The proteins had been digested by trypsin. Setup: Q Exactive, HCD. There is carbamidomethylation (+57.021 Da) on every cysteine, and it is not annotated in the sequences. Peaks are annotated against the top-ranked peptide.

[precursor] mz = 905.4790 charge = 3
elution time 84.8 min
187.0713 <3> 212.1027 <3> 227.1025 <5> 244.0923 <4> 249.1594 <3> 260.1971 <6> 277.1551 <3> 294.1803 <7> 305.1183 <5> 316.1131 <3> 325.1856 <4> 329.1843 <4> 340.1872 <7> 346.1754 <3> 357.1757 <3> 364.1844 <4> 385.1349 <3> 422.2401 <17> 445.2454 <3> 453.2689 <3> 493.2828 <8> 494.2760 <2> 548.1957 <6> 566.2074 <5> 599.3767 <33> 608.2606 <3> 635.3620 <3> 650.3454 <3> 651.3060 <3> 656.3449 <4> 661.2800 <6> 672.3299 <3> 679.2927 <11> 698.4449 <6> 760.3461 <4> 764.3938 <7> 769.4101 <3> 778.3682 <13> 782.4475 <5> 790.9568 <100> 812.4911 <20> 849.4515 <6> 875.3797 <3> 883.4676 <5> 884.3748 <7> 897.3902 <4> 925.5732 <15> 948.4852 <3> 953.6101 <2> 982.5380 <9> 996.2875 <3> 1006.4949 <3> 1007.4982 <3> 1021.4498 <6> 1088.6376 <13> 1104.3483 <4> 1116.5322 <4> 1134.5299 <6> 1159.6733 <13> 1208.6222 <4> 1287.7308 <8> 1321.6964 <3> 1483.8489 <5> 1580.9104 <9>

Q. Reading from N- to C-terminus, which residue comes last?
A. Lysine (K)

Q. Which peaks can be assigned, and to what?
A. 260.1971 is y2 | 599.3767 is y5 | 698.4449 is y6 | 812.4911 is y7 | 925.5732 is y8 | 1088.6376 is y9 | 1159.6733 is y10 | 1287.7308 is y11 | 1483.8489 is y13 | 1580.9104 is y14 | 790.9568 is y14^2 | 187.0713 is b2 | 316.1131 is b3 | 566.2074 is b5 | 679.2927 is b6 | 778.3682 is b7 | 1021.4498 is b10 | 1134.5299 is b11 | 635.3620 is y11-18^2 | 782.4475 is y14-17^2 | 385.1349 is b4-18 | 548.1957 is b5-18 | 661.2800 is b6-18 | 760.3461 is b7-18 | 1116.5322 is b11-18 | 227.1025 is int. PE | 244.0923 is int. GEG | 249.1594 is int. YL-28 | 277.1551 is int. YL | 294.1803 is int. PPV | 325.1856 is int. PVQ | 340.1872 is int. PEI | 346.1754 is int. SYL-18 | 357.1757 is int. GEGL | 364.1844 is int. SYL | 422.2401 is int. PPVQ | 453.2689 is int. PEII | 656.3449 is int. PPVQAY

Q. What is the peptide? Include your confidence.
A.
* ADESYLVGEGLPPVQAYLNVPEIIK (99%)

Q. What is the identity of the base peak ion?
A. The ion at m/z 790.9568 is y14^2, corresponding to the last 14 residues (PPVQAYLNVPEIIK), charge 2+.

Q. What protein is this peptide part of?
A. Pyruvate carboxylase (PSYICH_LOCUS11609, A0A9P0CYZ9), residues 74 to 98.